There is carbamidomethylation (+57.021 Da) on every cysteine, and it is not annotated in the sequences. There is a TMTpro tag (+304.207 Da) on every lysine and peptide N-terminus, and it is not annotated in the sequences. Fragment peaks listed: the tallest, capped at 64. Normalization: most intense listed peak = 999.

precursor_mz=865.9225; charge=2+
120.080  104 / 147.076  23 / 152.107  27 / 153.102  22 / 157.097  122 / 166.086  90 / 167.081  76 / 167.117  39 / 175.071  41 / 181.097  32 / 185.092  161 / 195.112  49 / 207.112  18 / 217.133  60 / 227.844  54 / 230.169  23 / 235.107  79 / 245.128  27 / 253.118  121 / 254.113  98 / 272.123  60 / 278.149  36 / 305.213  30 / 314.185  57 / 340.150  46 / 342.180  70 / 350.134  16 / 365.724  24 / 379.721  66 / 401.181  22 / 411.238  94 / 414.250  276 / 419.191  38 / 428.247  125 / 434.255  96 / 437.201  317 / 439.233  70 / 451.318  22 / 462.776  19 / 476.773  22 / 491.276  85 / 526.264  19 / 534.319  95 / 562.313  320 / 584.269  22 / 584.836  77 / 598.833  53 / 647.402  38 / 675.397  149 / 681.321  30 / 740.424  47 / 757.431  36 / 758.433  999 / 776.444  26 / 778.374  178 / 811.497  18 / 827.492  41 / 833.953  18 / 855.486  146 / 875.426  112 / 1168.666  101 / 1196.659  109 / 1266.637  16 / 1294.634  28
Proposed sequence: EGALT[+79.9663]PPPFPSSF
Estimated confidence: 99%
Formula: C72[13C]7H117N14[15N]2O25P | Share of listed intensity explained: 75% | Bonds covered: 12 of 12 | Source protein: Zinc finger protein 687 (ZNF687, Q8N1G0) | Position in protein: 187-199 | Measured neutral mass: 1729.830 Da
Fragment annotation: 120.080 imm. F, 147.076 int(SS-CO), 157.097 int(PS-CO), 166.086 y1, 167.081 int(PS-H2O), 167.117 int(PP-CO), 175.071 int(SS), 185.092 int(PS), 195.112 int(PP), 217.133 int(PF-CO), 235.107 y2-H2O, 245.128 int(PF), 253.118 y2, 254.113 int(PSS-H2O), 272.123 int(PSS), 305.213 cleaved tag, 340.150 y3, 342.180 int(PPF), 419.191 y4-H2O, 434.255 b1, 437.201 y4, 439.233 int(PPPF), 491.276 b2, 526.264 int(PPFPS), 534.319 a3, 562.313 b3, 584.269 y5, 647.402 a4, 675.397 b4, 681.321 y6, 758.433 b5-H3PO4, 778.374 y7, 855.486 b6-H3PO4, 875.426 y8, 1196.659 b9-H3PO4, 1266.637 a9, 1294.634 b9

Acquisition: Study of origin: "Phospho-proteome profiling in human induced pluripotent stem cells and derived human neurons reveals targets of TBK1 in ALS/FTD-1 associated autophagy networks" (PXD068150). Material from Homo sapiens was analysed. Digestion: trypsin. Fragmentation was carried out by HCD.